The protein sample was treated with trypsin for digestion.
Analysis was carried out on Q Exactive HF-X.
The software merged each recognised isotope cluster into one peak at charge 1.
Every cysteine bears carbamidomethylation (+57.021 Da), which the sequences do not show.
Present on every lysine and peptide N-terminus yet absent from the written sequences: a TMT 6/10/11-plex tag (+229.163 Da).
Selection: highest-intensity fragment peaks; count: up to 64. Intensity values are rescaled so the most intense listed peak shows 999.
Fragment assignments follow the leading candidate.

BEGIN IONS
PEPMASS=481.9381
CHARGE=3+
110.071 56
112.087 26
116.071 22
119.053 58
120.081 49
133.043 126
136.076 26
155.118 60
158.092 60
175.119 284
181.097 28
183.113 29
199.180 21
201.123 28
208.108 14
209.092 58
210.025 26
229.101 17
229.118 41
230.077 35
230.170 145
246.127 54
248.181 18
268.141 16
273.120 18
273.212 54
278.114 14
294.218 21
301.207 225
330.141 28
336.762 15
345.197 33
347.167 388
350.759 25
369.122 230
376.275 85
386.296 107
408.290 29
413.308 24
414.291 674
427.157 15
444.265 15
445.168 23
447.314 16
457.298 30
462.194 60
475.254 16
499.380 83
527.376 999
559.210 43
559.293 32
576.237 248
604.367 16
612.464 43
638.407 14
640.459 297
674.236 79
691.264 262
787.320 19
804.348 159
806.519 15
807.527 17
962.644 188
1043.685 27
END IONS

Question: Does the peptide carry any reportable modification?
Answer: No, none to report.

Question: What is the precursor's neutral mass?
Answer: A neutral mass of 1442.792 Da follows from (m/z − 1.00728) × 3.

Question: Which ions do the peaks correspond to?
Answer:
527.38  b_3
414.29  b_2
347.17  y_3
640.46  b_4
175.12  y_1
691.26  y_6
576.24  y_5
301.21  b_1
804.35  y_7
230.17  whole tag
386.30  a_2
499.38  a_3
674.24  y_6-NH3
158.09  y_1-NH3
462.19  y_4
273.21  a_1
612.46  a_4
559.21  y_5-NH3
229.12  LD internal
230.08  DN internal
201.12  LD-CO internal
330.14  y_3-NH3
112.09  imm R-NH3
445.17  y_4-NH3
787.32  y_7-NH3
273.12  y_2-NH3

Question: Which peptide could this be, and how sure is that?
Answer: AILILDNDGDR [99%]

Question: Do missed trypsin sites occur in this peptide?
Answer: Missed cleavages: none.

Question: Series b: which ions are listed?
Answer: b1, b2, b3 and b4.